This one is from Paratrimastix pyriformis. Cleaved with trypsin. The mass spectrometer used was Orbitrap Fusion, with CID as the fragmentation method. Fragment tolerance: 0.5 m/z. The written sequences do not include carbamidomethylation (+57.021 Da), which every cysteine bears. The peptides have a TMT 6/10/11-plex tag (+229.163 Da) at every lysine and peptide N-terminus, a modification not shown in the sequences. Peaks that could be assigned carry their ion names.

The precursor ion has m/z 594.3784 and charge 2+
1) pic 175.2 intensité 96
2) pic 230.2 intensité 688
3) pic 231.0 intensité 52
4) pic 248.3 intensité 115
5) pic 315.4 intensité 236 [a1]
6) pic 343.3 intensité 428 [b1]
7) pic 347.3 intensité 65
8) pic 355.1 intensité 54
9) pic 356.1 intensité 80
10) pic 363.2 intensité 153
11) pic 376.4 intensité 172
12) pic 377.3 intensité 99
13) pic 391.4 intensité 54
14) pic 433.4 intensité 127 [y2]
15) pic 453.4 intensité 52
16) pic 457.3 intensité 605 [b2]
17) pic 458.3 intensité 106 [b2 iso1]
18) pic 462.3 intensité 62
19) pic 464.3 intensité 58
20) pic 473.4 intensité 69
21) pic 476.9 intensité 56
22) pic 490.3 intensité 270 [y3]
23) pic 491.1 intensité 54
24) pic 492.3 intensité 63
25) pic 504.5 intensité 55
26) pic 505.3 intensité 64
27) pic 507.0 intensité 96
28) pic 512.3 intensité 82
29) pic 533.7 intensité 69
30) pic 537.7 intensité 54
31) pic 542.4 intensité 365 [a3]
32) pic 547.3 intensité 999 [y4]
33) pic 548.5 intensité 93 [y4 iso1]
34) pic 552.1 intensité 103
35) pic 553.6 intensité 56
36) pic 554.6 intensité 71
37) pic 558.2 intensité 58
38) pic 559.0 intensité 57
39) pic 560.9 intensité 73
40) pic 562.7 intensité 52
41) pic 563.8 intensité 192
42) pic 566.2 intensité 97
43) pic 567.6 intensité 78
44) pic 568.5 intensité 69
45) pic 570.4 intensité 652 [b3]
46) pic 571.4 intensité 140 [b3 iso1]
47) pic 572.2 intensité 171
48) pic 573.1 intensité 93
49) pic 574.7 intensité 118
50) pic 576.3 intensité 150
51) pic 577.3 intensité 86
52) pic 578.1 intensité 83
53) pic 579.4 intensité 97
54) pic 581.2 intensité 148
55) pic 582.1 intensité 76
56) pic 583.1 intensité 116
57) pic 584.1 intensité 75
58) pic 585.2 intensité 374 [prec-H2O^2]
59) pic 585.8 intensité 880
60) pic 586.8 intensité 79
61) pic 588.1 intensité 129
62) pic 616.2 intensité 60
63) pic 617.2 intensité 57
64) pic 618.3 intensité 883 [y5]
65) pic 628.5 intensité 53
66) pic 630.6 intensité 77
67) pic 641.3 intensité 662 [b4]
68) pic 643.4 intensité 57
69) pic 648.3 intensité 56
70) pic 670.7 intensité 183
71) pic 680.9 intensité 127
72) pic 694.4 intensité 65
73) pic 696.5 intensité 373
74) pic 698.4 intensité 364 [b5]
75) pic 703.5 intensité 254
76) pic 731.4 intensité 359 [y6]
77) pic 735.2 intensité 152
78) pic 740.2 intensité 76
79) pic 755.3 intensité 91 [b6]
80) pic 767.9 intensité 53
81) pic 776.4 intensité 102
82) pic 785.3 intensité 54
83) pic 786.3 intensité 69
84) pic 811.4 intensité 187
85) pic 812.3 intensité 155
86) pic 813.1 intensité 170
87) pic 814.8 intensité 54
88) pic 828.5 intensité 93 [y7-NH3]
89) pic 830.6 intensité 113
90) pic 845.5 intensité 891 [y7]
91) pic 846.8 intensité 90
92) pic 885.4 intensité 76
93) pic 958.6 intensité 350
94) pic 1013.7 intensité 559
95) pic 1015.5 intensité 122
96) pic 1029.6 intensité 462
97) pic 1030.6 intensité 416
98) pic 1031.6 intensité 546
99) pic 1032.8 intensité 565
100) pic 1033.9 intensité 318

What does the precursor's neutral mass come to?
It comes to 1186.742 Da, via (m/z − 1.00728) × 2.

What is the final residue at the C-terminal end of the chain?
That is lysine (K).

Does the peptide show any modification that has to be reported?
Nope.

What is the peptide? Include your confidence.
1) LNLAGGGK	99%

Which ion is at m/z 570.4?
The peak at m/z 570.4 is assigned to b3, which represents the first 3 residues (LNL), charge 1+.